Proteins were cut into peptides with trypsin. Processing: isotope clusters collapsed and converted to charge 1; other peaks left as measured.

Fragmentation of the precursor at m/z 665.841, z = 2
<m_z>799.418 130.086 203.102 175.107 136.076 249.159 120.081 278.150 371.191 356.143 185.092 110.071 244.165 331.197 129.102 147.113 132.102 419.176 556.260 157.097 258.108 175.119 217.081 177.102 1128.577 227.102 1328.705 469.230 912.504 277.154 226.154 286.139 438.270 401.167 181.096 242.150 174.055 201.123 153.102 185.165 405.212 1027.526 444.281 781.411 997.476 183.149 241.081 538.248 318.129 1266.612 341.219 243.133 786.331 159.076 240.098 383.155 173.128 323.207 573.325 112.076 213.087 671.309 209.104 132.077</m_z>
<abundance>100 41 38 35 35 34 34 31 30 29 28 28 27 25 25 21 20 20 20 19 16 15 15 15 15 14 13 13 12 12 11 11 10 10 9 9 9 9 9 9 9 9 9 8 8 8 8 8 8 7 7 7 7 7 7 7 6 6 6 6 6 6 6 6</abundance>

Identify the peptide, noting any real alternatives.
1. TTTDIPEELSPK, almost certain

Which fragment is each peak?
y1: 147.113
y2: 244.165
y3: 331.197
y4: 444.281
y5: 573.325
y7: 799.418
y8: 912.504
y9: 1027.526
y10: 1128.577
b2: 203.102
b4: 419.176
y1-18: 129.102
y1-17: 130.086
y2-18: 226.154
y7-18: 781.411
b2-18: 185.092
b3-18: 286.139
b4-18: 401.167
a2: 175.107
int(TTD): 318.129
int(PEE): 356.143
int(IPEE): 469.230
int(PEELS): 556.260

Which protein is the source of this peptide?
SFRICE_000162 (SFRICE_000162, A0A2H1VPY4, Spodoptera frugiperda), residues 2086 to 2097.

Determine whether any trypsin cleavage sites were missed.
No site was missed.

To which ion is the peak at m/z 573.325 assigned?
Ion y5 is the peak at m/z 573.325: the last 5 residues (ELSPK), charge 1+.